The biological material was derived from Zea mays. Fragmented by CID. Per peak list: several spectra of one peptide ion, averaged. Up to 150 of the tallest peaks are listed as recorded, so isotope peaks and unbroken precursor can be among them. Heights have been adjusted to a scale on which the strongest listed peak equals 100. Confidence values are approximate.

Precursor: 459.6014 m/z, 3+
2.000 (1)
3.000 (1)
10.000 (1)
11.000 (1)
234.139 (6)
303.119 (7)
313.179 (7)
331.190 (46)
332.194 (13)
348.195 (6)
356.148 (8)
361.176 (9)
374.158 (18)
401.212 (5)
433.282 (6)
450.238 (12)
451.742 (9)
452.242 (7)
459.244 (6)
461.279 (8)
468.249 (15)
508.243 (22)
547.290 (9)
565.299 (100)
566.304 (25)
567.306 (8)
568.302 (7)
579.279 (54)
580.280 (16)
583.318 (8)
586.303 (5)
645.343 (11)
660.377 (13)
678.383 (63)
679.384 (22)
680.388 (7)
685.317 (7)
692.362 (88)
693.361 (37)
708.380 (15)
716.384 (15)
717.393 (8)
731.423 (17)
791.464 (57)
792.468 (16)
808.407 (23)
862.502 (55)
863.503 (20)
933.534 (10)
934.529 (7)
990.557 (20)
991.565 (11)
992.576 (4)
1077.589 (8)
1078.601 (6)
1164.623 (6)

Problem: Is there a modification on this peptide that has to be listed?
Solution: No, there is none to report.

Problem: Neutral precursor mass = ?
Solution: 1375.782 Da. Working: subtract the proton mass 1.00728 from the m/z, then multiply by 3.

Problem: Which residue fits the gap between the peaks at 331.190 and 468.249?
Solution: The gap amounts to 137.059; the matching residue is histidine (H) at residue mass 137.059.

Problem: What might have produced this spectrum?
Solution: {"VLSSGAAILPHPSK": "99%"}

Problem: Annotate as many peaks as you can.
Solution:
234.139 y(2)
331.190 y(3)
468.249 y(4)
565.299 y(5)
678.383 y(6)
791.464 y(7)
862.502 y(8)
933.534 y(9)
990.557 y(10)
1077.589 y(11)
1164.623 y(12)
586.303 b(7)
313.179 y(3)-H2O
450.238 y(4)-H2O
547.290 y(5)-H2O
660.377 y(6)-H2O
568.302 b(7)-H2O
348.195 int. LPH
461.279 int. ILPH
332.194 y(3) iso1
566.304 y(5) iso1
567.306 y(5) iso2
679.384 y(6) iso1
680.388 y(6) iso2
792.468 y(7) iso1
863.503 y(8) iso1
934.529 y(9) iso1
991.565 y(10) iso1
992.576 y(10) iso2
1078.601 y(11) iso1

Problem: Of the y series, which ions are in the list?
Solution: y2, y3, y4, y5, y6, y7, y8, y9, y10, y11 and y12.

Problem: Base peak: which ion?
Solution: The annotation at m/z 565.299 is y(5), which stands for the last 5 residues (PHPSK), charge 1+.